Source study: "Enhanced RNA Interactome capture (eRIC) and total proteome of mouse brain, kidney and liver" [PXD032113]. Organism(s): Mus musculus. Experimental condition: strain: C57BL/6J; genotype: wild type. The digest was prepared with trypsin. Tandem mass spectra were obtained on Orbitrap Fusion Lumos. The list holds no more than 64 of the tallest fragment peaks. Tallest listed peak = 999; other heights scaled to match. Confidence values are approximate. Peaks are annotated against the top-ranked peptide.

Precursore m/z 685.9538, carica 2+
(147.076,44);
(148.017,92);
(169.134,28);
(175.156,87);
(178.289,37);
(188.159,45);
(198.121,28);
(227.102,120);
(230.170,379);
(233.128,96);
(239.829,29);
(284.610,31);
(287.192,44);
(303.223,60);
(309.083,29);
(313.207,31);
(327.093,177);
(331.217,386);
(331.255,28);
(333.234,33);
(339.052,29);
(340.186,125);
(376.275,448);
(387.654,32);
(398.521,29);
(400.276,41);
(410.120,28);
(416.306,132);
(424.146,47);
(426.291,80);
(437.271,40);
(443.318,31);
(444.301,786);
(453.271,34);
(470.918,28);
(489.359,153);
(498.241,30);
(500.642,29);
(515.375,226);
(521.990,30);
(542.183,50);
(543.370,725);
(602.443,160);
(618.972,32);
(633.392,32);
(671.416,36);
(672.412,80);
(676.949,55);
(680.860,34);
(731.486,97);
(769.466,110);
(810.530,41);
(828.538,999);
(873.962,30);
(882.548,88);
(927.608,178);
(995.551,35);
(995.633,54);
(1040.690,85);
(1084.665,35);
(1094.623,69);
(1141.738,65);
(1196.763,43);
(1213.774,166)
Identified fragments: y1 +K(+229.16) = 376.275, y2 +I = 489.359, y3 +L = 602.443, y4 +E = 731.486, y5 +P = 828.538, y6 +V = 927.608, y7 +L = 1040.690, b1 +(+229.16)-T = 331.217, b2 +L = 444.301, b3 +V = 543.370, b5 +PE = 769.466, b6 +L = 882.548, b7 +I = 995.633, y5-H2O = 810.530, b2-H2O = 426.291, a1 = 303.223, a2 = 416.306, a3 = 515.375, precursor-H2O 2+ = 676.949, int PE = 227.102, int PEL = 340.186, int PELI = 453.271, intact tag = 230.170
Sequence: (+229.16)-TLVPELIK(+229.16)
Confidence: 99%
PTMs: a TMT 6/10/11-plex tag on the N-terminus and a TMT 6/10/11-plex tag on K8 | Precursor mass error: -1.4 ppm | Intensity explained: 74% | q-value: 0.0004 | From protein: Methylmalonyl-CoA mutase, mitochondrial (Mmut, P16332) | Residues: 678-685 | Protein's organism: Mus musculus | Neutral mass: 1369.893 Da